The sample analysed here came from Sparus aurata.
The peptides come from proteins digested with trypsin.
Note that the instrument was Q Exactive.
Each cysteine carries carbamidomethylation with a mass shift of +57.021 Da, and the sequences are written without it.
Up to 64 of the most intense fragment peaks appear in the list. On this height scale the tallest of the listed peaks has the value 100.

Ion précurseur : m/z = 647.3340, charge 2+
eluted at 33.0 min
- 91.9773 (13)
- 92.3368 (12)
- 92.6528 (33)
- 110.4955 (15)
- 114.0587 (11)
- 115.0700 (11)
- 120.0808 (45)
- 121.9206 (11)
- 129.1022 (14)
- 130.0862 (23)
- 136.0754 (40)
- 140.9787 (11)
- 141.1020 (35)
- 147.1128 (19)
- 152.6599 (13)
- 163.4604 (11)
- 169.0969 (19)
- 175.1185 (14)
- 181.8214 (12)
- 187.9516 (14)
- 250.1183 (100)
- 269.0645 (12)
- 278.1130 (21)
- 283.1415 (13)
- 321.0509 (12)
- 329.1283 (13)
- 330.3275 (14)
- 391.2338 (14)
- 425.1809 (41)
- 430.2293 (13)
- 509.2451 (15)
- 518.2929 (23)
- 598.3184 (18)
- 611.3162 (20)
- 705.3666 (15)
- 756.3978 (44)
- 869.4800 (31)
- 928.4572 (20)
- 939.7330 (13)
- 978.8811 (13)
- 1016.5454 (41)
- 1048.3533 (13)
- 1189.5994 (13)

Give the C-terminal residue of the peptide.
That is lysine (K).

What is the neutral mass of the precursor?
1292.653 Da [(m/z − 1.00728) × 2].

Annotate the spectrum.
147.1128 = y1+ +K, 518.2929 = y5+, 756.3978 = y7+ +TH, 869.4800 = y8+ +L, 1016.5454 = y9+ +F, 278.1130 = b2+ +NY, 425.1809 = b3+ +F, 129.1022 = y1-H2O+, 130.0862 = y1-NH3+, 430.2293 = y4-NH3+, 250.1183 = a2+, 120.0808 = imm. F, 136.0754 = imm. Y

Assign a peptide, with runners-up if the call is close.
1. NYFLTHAQTAK (high)